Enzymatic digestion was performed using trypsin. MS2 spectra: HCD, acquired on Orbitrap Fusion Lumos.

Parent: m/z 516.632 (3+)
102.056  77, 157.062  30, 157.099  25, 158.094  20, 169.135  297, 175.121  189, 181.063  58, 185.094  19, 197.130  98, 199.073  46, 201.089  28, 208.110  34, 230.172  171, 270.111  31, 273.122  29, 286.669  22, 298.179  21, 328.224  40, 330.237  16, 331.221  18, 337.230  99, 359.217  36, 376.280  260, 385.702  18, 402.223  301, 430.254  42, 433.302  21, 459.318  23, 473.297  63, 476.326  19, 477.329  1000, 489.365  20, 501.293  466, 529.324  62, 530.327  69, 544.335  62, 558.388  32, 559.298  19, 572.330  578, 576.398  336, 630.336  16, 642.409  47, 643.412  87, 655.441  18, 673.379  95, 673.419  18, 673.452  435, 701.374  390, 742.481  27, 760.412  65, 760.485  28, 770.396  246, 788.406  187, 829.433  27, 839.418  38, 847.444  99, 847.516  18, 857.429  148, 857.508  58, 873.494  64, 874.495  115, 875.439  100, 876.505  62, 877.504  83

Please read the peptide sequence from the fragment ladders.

The 3+ precursor ion, m/z 516.632, has neutral mass 1546.874 Da.

y ladder from the C-terminus, baseline water + proton = 19.018:
y1 376.280: +357.262 = K(+229.16)
y2 477.329: +101.049 = T
y3 576.398: +99.069 = V
y4 673.452: +97.054 = P
y5 760.485: +87.033 = S
y6 847.516: +87.031 = S
MH+ - last y ion: 700.37 = residues left unassigned

In the b series, reading runs from the N-terminus and begins at a proton (1.007):
b2 402.223: +401.216 = a gap consistent with D + G, after taking off the terminal +229.16
b3 501.293: +99.070 = V
b4 572.330: +71.037 = A
b5 701.374: +129.044 = E
b6 788.406: +87.032 = S
b7 875.439: +87.033 = S

What the steps support is [401.216]VAESSPVTK(tmt); they leave the rest open.

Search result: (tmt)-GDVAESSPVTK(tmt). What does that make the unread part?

Gap 401.216 -> (tmt)-GD (401.211)
Its calculated mass is 1546.861 Da, and the precursor gives 1546.874.

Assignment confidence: confident
Identified fragments: [(376.28, "y1"), (477.33, "y2"), (576.40, "y3"), (673.45, "y4"), (337.23, "y4^2+"), (760.49, "y5"), (847.52, "y6"), (402.22, "b2"), (501.29, "b3"), (572.33, "b4"), (701.37, "b5"), (788.41, "b6"), (875.44, "b7"), (459.32, "y2-H2O"), (558.39, "y3-H2O"), (655.44, "y4-H2O"), (328.22, "y4-H2O^2+"), (742.48, "y5-H2O"), (770.40, "b6-H2O"), (857.43, "b7-H2O"), (473.30, "a3"), (544.34, "a4"), (673.38, "a5"), (760.41, "a6"), (847.44, "a7"), (157.10, "int. SP-CO"), (169.14, "int. PV-CO"), (185.09, "int. SP"), (197.13, "int. PV"), (201.09, "int. AE"), (298.18, "int. PVT"), (102.06, "imm. E"), (230.17, "whole tag")]